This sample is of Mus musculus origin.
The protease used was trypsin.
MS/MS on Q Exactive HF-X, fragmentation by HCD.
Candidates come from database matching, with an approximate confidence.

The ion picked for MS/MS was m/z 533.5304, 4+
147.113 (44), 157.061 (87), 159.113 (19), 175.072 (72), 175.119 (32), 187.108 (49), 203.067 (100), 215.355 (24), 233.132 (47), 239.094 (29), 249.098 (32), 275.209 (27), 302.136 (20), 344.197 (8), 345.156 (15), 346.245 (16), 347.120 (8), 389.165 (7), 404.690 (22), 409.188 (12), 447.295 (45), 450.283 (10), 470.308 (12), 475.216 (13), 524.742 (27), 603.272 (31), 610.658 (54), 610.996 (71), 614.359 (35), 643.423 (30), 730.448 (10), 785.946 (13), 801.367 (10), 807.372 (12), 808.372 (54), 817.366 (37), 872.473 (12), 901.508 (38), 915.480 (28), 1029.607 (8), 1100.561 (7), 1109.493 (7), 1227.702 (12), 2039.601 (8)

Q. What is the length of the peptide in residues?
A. It contains 21 residues.

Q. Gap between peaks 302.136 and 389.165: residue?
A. The interval measures 87.029 and matches serine (S), residue mass 87.032.

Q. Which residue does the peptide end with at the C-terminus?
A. Lysine, i.e. K.

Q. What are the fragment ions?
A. y1 147.113, y2 275.209, y3 346.245, y4 447.295, y6 643.423, y7 730.448, y9 901.508, y10 1029.607, y12 1227.702, y12^2+ 614.359, y15^2+ 785.946, y18^2+ 915.480, y18^3+ 610.658, b2 203.067, b3 302.136, b4 389.165, a2 175.072, int(VS-CO) 159.113, int(VS) 187.108, int(SGDS) 347.120, y18^3+ isotope 610.996

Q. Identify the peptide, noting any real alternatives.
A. SDVSGDSKQPTKGNSPVTAKK, 0.99

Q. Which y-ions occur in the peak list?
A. y1, y2, y3, y4, y6, y7, y9, y10, y12, y15 and y18.

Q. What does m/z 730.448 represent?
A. The identity of the m/z 730.448 peak is y7: the last 7 residues (SPVTAKK), charge 1+.